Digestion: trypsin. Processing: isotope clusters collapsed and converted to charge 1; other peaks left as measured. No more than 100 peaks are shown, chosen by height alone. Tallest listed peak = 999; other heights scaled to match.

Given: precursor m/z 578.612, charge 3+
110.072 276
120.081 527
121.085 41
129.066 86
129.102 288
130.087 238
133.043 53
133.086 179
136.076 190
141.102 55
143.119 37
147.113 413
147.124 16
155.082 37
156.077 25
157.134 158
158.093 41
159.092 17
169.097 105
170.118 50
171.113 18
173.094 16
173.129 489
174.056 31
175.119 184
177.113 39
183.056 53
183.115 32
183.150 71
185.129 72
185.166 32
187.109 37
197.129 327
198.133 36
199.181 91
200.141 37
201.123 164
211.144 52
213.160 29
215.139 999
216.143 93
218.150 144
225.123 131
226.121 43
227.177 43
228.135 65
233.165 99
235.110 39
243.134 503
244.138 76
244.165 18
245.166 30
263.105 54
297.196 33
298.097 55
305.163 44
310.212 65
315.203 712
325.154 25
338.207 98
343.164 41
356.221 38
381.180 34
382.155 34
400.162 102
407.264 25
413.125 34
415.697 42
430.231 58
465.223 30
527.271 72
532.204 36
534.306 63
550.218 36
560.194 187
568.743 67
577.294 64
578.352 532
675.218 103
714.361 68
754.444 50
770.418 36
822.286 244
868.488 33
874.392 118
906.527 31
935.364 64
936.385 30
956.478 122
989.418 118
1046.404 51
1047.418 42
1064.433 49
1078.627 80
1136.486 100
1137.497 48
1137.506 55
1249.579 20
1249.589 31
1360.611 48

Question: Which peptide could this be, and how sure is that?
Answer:
  ELIEIFDC[Carbamidomethyl]HFDPAK: 99%

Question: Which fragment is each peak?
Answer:
110.072,H immonium
120.081,F immonium
121.085,F immonium 13C
129.102,y1-H2O+
130.087,y1-NH3+
133.043,C(cam) immonium
141.102,internal-PA-CO
147.113,y1+
169.097,internal-PA
199.181,internal-LI-CO
200.141,y2-H2O+
201.123,y2-NH3+
215.139,a2+
216.143,a2+ 13C
218.150,y2+
225.123,b2-H2O+
227.177,internal-LI
235.110,internal-FD-CO
243.134,b2+
244.138,b2+ 13C
263.105,internal-FD
297.196,y3-H2O+
298.097,internal-C[Carbamidomethyl]H
315.203,y3+
338.207,b3-H2O+
356.221,b3+
400.162,internal-HFD
413.125,internal-DC[Carbamidomethyl]H
430.231,y4+
560.194,internal-FDC[Carbamidomethyl]H
568.743,y9++
714.361,y6+
874.392,y7+
989.418,y8+
1136.486,y9+
1137.497,y9+ 13C
1249.579,y10+
1360.611,y11-H2O+